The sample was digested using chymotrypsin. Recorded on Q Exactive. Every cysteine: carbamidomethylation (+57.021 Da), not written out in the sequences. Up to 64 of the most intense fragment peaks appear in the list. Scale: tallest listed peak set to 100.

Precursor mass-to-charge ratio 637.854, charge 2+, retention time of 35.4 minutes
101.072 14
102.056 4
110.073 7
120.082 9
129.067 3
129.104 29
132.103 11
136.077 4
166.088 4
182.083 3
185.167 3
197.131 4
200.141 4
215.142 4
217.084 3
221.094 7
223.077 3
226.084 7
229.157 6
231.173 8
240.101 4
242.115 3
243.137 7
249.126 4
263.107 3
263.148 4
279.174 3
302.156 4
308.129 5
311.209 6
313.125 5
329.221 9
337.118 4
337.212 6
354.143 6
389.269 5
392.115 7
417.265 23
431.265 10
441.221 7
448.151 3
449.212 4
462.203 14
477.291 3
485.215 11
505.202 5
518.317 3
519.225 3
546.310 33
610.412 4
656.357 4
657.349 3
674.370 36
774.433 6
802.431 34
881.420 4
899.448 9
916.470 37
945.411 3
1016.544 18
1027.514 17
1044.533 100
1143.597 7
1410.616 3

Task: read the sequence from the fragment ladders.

Precursor m/z 637.854 at 2+ works out to 1273.693 Da neutral mass.

From the N-terminus, the b series, with one proton (1.007) as its origin:
b ion 417.265: +416.258 = a gap, not read here
b ion 546.310: +129.045 = E
b ion 674.370: +128.060 = Q
b ion 802.431: +128.061 = Q
b ion 916.470: +114.039 = N
b ion 1044.533: +128.063 = Q
b ion 1143.597: +99.064 = V
Last b -> MH+ - H2O (whole peptide): 113.09 = L/I

Combined: <gap 416.258>EQQNQVL. These steps give only the mass of each gap. L is written for L/I.

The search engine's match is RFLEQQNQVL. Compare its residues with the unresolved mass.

Gap 416.258 -> RFL (416.254)
Calculated mass 1273.678 Da; observed 1273.693 Da.

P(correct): 0.99
Ions assigned: [(1044.533, "b8"), (916.470, "b7"), (674.370, "b5"), (802.431, "b6"), (546.310, "b4"), (417.265, "b3"), (1016.544, "a8"), (1027.514, "b8-NH3"), (101.072, "immonium Q"), (132.103, "y1"), (120.082, "immonium F"), (899.448, "b7-NH3"), (231.173, "y2"), (243.137, "internal-LE"), (1143.597, "b9"), (774.433, "a6"), (389.269, "a3"), (102.056, "immonium E"), (215.142, "internal-LE-CO"), (656.357, "b5-H2O"), (657.349, "b5-NH3"), (518.317, "a4")]